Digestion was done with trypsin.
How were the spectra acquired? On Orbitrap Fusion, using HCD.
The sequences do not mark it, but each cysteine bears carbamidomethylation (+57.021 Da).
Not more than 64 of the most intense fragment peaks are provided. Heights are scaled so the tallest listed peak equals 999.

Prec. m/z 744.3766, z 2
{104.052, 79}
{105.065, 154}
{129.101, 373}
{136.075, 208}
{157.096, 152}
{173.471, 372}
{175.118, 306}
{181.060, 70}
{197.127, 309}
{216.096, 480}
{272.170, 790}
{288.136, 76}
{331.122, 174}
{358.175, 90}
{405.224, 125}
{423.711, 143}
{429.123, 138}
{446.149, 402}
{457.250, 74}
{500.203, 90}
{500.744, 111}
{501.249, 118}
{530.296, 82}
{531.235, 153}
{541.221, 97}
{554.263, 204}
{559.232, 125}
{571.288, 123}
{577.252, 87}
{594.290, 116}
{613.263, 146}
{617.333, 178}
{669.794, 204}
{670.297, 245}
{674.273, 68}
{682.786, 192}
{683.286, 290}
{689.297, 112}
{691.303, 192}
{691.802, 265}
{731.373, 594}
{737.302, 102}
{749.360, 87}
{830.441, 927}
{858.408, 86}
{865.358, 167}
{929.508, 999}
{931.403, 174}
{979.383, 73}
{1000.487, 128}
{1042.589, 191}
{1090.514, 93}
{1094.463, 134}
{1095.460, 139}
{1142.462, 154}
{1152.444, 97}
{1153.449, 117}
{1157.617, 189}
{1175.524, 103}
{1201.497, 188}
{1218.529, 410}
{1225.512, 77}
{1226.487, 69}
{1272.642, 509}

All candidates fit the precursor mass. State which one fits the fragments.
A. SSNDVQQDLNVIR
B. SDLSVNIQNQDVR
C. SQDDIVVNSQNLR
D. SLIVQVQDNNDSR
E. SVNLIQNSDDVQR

Answer: C

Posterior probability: 99%
Peak annotations:
ion	m/z
y1	175.12
b2	216.10
b3	331.12
b4-NH3	429.12
b4	446.15
y4	530.30
a5	531.24
b5-H2O	541.22
b5	559.23
y5	617.33
y6	731.37
y7	830.44
y8	929.51
y9	1042.59
y10	1157.62
y11	1272.64